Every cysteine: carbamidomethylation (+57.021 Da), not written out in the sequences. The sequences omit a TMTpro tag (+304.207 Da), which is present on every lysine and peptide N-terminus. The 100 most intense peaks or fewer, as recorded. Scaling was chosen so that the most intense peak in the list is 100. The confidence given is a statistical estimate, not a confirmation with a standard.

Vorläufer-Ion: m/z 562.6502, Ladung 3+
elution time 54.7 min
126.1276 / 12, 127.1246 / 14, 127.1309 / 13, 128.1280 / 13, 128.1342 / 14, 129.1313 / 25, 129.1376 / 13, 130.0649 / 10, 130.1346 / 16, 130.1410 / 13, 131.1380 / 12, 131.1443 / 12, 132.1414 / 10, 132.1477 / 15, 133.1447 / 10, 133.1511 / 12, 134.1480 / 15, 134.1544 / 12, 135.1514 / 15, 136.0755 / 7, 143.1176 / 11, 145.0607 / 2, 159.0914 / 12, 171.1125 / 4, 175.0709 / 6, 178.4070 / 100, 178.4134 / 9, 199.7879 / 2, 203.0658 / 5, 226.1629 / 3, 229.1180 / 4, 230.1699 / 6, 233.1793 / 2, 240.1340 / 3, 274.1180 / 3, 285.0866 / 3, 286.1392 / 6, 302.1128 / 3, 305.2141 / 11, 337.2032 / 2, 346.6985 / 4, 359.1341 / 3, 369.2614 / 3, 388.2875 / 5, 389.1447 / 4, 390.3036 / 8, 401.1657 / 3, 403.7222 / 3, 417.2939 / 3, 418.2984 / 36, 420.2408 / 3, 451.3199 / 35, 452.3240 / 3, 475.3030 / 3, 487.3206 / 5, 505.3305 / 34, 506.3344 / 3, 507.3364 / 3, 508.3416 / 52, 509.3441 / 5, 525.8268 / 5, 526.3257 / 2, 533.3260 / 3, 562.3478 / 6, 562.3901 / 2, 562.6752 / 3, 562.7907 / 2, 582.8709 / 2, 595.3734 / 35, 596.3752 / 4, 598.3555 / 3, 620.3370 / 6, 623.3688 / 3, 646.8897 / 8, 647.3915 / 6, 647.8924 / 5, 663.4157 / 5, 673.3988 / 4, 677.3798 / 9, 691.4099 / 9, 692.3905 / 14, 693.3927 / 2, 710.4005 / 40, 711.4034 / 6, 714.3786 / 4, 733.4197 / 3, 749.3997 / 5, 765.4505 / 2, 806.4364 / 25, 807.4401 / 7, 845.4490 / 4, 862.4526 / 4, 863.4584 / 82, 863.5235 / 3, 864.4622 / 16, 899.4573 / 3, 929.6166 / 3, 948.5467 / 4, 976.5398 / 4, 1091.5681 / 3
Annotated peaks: y1 +K at 451.3199; y1 2+ at 226.1629; y2 +G at 508.3416; y3 +S at 595.3734; y4 +D at 710.4005; b1 +I at 418.2984; b2 +S at 505.3305; b3 +W at 691.4099; b4 +D at 806.4364; b5 +G at 863.4584; b6 +L at 976.5398; b7 +D at 1091.5681; y4-H2O at 692.3905; y4-H2O 2+ at 346.6985; b2-H2O at 487.3206; b3-H2O at 673.3988; b5-H2O at 845.4490; a1 at 390.3036; a3 at 663.4157; a6 at 948.5467; int. GL-CO at 143.1176; int. SG at 145.0607; int. GL at 171.1125; int. DS-CO at 175.0709; int. DS at 203.0658; int. LD at 229.1180; int. SW at 274.1180; int. DGL at 286.1392; int. WD at 302.1128; int. WDG at 359.1341; int. SWD at 389.1447; int. DGLD at 401.1657; Imm-W at 159.0914; cleaved tag at 305.2141; reporter ion at 126.1276; reporter ion at 127.1246; reporter ion at 127.1309; reporter ion at 128.1280; reporter ion at 128.1342; reporter ion at 129.1313; reporter ion at 129.1376; reporter ion at 130.1346; reporter ion at 130.1410; reporter ion at 131.1380; reporter ion at 131.1443; reporter ion at 132.1414; reporter ion at 132.1477; reporter ion at 133.1447; reporter ion at 133.1511; reporter ion at 134.1480; reporter ion at 134.1544; reporter ion at 135.1514; y1 13C at 452.3240; b2 13C at 506.3344; y2 13C at 509.3441; y3 13C at 596.3752; y4-H2O 13C at 693.3927; y4 13C at 711.4034; b4 13C at 807.4401; b5 13C at 864.4622
Possible sequences:
- ISWDGLDSGK (99%)
Explained intensity: 75%
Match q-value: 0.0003
From protein: Phosphatidylethanolamine-binding protein 1 (PEBP1, P30086)
Position in protein: 53-62
Species: Homo sapiens
Specificity: one end was not made by the enzyme

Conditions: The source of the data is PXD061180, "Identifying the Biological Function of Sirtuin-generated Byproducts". The biological material was derived from Homo sapiens. Digestion of the proteins employed trypsin. Fragmentation by HCD; spectra measured on Orbitrap Fusion Lumos.